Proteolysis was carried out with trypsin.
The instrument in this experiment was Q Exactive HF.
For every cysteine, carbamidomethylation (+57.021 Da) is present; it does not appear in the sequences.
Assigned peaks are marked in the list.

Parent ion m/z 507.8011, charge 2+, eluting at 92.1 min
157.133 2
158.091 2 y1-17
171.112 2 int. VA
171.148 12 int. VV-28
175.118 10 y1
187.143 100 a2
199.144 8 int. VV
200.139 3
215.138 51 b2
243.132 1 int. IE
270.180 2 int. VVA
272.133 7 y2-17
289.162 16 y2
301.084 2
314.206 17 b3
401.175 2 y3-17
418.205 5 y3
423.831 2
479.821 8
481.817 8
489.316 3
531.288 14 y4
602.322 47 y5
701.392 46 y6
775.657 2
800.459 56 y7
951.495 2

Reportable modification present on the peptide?
None to report.

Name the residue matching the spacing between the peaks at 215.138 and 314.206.
The observed gap, 99.068, agrees with the residue mass of valine (V), 99.068.

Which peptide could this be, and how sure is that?
TIVVAIENR
Confidence: 99%

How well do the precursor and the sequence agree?
Using the theoretical m/z of 507.8007, one obtains an error of +0.7 ppm.

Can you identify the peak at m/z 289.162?
For m/z 289.162, the assignment is y2: the last 2 residues (NR), charge 1+.